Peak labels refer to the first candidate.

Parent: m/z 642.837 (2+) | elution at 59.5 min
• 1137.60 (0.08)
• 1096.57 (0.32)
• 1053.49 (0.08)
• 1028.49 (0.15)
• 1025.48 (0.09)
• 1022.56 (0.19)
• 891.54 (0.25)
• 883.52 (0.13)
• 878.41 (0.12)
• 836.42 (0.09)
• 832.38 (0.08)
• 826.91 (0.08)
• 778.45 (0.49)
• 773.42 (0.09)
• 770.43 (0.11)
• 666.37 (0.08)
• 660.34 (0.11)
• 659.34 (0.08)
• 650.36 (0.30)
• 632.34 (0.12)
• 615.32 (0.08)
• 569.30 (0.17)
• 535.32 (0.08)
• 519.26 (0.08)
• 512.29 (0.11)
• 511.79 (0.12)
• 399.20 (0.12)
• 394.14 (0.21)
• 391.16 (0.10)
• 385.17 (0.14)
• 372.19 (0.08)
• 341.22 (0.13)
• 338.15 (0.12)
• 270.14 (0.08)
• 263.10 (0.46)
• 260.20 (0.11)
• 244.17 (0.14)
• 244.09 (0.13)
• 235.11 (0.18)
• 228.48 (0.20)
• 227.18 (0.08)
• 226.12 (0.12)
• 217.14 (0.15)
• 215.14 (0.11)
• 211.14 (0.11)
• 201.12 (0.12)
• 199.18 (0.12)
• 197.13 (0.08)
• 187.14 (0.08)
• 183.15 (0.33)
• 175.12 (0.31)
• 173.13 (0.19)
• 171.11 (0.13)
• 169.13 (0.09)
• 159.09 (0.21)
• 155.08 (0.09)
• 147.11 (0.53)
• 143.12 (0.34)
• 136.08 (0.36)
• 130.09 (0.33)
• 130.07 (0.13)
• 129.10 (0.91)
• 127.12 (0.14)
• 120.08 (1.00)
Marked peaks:
120.08,immonium F
129.10,y1-H2O
147.11,y1
778.45,y6
263.10,b2
130.09,y1-NH3
650.36,y5
891.54,y7
394.14,b3
1022.56,y8
235.11,a2
569.30,y9^2
244.09,internal-DQ
878.41,b7
632.34,y5-H2O
511.79,y8^2
260.20,y2
391.16,internal-DQF
1025.48,b8
372.19,internal-KDQ
535.32,y4
1137.60,y9
519.26,internal-KDQF
Candidate peptides:
1. FDMIKDQFLK | 0.99
Formula: C60H93N13O16S; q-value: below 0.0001; Protein match: Poly(A) RNA polymerase GLD2 (TENT2, Q6PIY7); Residues: 451-460; Organism: Homo sapiens; Observed mass: 1283.659 Da; Residues the ladder does not order: none

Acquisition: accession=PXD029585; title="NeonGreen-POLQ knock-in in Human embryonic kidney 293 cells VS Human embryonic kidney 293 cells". The sample was sourced from Homo sapiens. Experimental condition: strain: HEK-293T; material: nuclear extract; extract: mNeonGreen-Trap immunoprecipitation. Digestion was done with trypsin. Fragmentation: HCD; instrument: Orbitrap Exploris 480.